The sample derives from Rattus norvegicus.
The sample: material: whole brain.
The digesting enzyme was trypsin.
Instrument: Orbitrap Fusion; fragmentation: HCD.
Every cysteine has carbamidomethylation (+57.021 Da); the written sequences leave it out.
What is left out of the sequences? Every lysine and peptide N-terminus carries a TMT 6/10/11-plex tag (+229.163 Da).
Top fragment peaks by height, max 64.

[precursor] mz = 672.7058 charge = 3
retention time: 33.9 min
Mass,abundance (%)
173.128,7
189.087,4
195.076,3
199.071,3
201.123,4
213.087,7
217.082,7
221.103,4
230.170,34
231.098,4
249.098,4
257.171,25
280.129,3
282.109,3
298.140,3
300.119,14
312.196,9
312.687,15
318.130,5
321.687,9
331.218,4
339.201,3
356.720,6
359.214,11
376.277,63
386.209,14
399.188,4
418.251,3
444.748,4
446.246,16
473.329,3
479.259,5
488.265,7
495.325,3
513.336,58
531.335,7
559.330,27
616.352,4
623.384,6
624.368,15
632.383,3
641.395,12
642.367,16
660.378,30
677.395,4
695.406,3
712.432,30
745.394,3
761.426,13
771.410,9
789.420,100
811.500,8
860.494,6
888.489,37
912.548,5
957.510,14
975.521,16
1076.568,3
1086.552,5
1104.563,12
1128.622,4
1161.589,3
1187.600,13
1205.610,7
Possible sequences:
1) ESLTEVSETVAQHK	0.99
Modifications: only the fixed ones | Formula: C81[13C]8H148N20[15N]2O30 | Mass error: +0.7 ppm | Backbone bonds with an ion: 13 of 13 | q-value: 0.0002 | Source protein: Reticulon-4 (Rtn4, Q9JK11) | Observed mass: 2015.096 Da | Order not shown by the fragments: none
Peak identities: 173.128 -> internal SL-CO | 189.087 -> internal SE-CO | 199.071 -> internal SE-H2O | 201.123 -> internal SL | 213.087 -> internal TE-H2O | 217.082 -> internal SE | 230.170 -> tag ion | 231.098 -> internal TE | 257.171 -> y2 2+ | 300.119 -> internal SET-H2O | 312.687 -> y3-NH3 2+ | 318.130 -> internal SET | 331.218 -> a1 | 356.720 -> y4 2+ | 359.214 -> b1 | 376.277 -> y1 | 418.251 -> a2 | 446.246 -> b2 | 495.325 -> y2-H2O | 513.336 -> y2 | 531.335 -> a3 | 559.330 -> b3 | 623.384 -> y3-H2O | 624.368 -> y3-NH3 | 632.383 -> a4 | 641.395 -> y3 | 642.367 -> b4-H2O | 660.378 -> b4 | 695.406 -> y4-NH3 | 712.432 -> y4 | 761.426 -> a5 | 771.410 -> b5-H2O | 789.420 -> b5 | 811.500 -> y5 | 860.494 -> a6 | 888.489 -> b6 | 912.548 -> y6 | 957.510 -> b7-H2O | 975.521 -> b7 | 1076.568 -> a8 | 1086.552 -> b8-H2O | 1104.563 -> b8 | 1128.622 -> y8 | 1187.600 -> b9-H2O | 1205.610 -> b9